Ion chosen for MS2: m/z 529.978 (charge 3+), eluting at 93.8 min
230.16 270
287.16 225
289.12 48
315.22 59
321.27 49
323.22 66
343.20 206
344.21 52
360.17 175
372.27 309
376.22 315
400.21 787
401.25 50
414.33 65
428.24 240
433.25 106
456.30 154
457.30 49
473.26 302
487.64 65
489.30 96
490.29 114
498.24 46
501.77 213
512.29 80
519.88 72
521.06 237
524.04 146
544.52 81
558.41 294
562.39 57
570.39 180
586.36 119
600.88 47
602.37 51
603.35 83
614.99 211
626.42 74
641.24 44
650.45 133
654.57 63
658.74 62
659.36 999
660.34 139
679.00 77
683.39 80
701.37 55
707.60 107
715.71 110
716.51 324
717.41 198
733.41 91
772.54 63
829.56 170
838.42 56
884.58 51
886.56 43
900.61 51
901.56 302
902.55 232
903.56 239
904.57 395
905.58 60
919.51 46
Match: [+229.1629]-RSPVGEFLLAGGR
Estimated probability: 0.99
Theoretical neutral mass: 1586.9096 Da
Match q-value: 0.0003
Source protein: Tuberin (TSC2, P49815)
Protein's organism: Homo sapiens
Order taken from the database: R1-P3, G5-E6
Labelled peaks:
289.12	y3 +GGR
360.17	y4 +A
586.36	y6 +LL
733.41	y7 +F
919.51	y9 +GE
570.39	b3 +[+229.1629]-RSP
428.24	b6²⁺ +VGE
501.77	b7²⁺ +F
614.99	b9²⁺ +LL
650.45	b10²⁺ +A
679.00	b11²⁺ +G
707.60	b12²⁺ +G
343.20	y4-NH3
456.30	b2-NH3 or y5-NH3
473.26	y5 or b2
558.41	y11²⁺ or b8²⁺
524.04	precursor-H2O³⁺

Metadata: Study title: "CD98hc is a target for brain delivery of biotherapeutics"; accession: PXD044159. The sample material stems from Homo sapiens. enzyme=trypsin. The instrument was Orbitrap Fusion, and the fragmentation method was CID. Fragment m/z values are accurate only to about 0.5.